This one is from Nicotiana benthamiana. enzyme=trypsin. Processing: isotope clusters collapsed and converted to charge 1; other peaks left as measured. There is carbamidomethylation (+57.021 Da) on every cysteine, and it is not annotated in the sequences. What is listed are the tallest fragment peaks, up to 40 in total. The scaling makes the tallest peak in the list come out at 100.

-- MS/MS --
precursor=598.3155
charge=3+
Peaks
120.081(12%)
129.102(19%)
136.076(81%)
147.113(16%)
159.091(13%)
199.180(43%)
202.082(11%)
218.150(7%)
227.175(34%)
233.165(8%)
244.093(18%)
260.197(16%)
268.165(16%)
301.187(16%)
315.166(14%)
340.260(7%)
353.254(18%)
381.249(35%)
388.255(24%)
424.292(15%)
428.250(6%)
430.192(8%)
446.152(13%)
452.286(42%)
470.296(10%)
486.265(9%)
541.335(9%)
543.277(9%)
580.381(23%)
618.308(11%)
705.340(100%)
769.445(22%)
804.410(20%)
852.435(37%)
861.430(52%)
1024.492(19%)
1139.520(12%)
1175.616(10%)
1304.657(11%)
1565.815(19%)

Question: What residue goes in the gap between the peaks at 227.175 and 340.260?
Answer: Observed 113.085, residue mass 113.084, matched to leucine or isoleucine (L/I).

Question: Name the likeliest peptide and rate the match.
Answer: LLISNLDYGVSNEDIK, 0.99

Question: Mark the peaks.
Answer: y(1) = 147.11, y(2) = 260.20, y(5) = 618.31, y(6) = 705.34, y(7) = 804.41, y(8) = 861.43, y(9) = 1024.49, y(10) = 1139.52, b(2) = 227.18, b(3) = 340.26, b(5) = 541.34, b(7) = 769.45, y(1)-H2O = 129.10, a(2) = 199.18, int. SN = 202.08, int. NE = 244.09, int. ISN = 315.17, int. LISN = 428.25, int. SNLD = 430.19, int. SNED = 446.15, imm Y = 136.08

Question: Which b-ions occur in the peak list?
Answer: b2, b3, b5 and b7.

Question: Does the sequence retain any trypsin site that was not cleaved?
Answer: No site was missed.